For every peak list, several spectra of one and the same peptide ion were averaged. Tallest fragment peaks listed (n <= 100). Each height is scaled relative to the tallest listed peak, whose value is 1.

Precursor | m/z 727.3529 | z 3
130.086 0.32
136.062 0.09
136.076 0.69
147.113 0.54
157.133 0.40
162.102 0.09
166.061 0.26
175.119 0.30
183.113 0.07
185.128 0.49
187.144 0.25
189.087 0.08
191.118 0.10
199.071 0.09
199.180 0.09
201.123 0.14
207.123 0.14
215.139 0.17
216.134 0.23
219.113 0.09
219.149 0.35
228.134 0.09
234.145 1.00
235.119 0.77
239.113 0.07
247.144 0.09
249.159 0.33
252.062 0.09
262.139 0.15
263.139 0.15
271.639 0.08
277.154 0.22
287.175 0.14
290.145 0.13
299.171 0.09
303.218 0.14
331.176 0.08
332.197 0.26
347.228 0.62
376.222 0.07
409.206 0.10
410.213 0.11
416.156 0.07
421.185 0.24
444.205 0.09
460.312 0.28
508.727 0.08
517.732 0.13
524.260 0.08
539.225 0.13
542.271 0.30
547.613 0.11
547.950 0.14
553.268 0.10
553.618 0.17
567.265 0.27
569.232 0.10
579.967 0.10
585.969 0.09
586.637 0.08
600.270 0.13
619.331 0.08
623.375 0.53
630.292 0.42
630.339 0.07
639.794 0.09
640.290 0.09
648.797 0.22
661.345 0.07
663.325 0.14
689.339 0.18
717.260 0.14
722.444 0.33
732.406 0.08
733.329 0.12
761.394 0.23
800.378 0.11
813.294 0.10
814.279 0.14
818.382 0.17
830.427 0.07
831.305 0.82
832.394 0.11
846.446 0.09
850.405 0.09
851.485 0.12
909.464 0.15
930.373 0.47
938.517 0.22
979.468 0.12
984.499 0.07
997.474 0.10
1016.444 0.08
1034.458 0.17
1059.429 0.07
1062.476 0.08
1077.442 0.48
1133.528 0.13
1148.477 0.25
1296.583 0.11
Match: TIKPH[+79.9663]T[+79.9663]KFESEVYILSK - 65%; T[+79.9663]IKPH[+79.9663]TKFESEVYILSK - 25%
Peak identities for the first candidate: 130.086 = y1-NH3, 136.076 = imm Y, 147.113 = y1, 187.144 = a2, 215.139 = b2, 216.134 = y2-H2O, 234.145 = y2, 347.228 = y3, 376.222 = int. VYI, 460.312 = y4, 623.375 = y5, 640.290 = b5-NH3, 722.444 = y6, 851.485 = y7, 938.517 = y8

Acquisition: Organism: Escherichia coli. The experiment used HCD for fragmentation.